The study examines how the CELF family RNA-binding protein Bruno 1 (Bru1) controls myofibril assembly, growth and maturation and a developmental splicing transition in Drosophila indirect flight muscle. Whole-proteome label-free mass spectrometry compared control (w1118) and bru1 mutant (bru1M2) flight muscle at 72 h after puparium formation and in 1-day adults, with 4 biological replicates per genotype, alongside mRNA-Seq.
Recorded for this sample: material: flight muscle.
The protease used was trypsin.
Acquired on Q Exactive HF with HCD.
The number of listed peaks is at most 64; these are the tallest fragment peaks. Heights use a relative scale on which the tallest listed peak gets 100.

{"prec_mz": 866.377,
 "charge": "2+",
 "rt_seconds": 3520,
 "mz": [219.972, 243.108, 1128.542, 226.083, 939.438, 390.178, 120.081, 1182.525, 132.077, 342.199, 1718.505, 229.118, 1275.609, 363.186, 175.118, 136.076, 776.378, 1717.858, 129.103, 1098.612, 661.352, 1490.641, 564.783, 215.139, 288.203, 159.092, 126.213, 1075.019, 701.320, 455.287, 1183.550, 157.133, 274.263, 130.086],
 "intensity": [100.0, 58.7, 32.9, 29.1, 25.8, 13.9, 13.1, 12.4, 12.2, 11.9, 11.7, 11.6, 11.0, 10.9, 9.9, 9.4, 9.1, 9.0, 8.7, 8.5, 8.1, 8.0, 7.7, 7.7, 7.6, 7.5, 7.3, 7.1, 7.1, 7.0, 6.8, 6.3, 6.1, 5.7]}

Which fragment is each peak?
363.186,y3+ +SEK
661.352,y6+ +ANL
776.378,y7+ +D
939.438,y8+ +Y
1182.525,y10+ +GW
243.108,b2+ +NQ
390.178,b3+ +F
129.103,y1-H2O+
130.086,y1-NH3+
226.083,b2-NH3+
120.081,imm F
136.076,imm Y
159.092,imm W

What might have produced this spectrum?
1. NQFC(+57.02)GWYDANLSEK	99%